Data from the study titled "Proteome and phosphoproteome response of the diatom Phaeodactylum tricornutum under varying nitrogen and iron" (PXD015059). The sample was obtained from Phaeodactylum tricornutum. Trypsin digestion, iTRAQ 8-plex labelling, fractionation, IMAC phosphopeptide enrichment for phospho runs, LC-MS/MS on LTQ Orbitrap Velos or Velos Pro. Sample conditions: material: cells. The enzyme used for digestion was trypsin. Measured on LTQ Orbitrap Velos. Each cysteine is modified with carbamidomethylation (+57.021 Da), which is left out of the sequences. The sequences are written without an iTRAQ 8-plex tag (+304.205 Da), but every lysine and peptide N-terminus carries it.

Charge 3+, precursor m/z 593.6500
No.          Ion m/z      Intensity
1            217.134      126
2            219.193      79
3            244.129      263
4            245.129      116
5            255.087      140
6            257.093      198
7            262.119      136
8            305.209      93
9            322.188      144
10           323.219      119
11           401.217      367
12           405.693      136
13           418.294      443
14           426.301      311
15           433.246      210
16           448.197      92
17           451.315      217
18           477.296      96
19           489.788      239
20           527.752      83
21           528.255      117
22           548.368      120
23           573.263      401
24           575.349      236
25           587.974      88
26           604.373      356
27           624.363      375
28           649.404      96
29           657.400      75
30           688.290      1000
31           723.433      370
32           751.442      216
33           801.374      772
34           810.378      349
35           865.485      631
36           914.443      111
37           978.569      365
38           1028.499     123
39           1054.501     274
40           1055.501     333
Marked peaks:
y3 401.217
y5 573.263
y6 688.290
y7 801.374
y8 914.443
y9 1028.499
b1 418.294
b2 604.373
b3 751.442
b4 865.485
b5 978.569
parent-NH3+++ 587.974
internal FN 262.119
internal WFN 448.197
Leading candidate: IWFNLLN[+0.9840]GDPER
P(correct): 0.99
Mods: deamidation on N7; Calculated monoisotopic mass: 1777.9306 Da; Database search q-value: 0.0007; Species: Phaeodactylum tricornutum; Residues whose order the peaks leave open: G8-D9, P10-R12